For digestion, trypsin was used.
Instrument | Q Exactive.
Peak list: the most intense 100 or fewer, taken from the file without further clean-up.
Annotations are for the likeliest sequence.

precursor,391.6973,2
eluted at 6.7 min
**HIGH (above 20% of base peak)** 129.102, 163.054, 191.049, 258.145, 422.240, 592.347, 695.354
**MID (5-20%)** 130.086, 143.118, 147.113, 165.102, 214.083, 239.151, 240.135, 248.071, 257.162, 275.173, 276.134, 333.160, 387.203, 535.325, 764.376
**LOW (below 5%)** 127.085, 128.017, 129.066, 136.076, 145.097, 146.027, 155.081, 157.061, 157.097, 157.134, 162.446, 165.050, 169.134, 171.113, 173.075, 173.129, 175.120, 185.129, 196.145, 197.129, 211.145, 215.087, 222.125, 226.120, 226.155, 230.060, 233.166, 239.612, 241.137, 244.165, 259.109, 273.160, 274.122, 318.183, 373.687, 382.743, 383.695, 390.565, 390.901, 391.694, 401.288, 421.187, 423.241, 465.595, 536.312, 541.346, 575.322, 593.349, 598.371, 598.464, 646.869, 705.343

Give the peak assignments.
147.113 y1 +K, 275.173 y2 +Q, 422.240 y3 +F, 535.325 y4 +L, 592.347 y5 +G, 695.354 y6 +C, 191.049 b2 +SC, 248.071 b3 +G, 129.102 y1-18, 130.086 y1-17, 257.162 y2-18, 258.145 y2-17, 575.322 y5-17, 230.060 b3-18, 163.054 a2, 391.694 parent(2+), 143.118 int(GL-28), 171.113 int(GL), 274.122 int(CGL), 276.134 int(FQ), 318.183 int(GLF), 423.241 y3+i, 593.349 y5+i

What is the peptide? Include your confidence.
SCGLFQK
How sure: 0.99
Not ruled out: n/a

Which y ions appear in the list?
y1, y2, y3, y4, y5 and y6.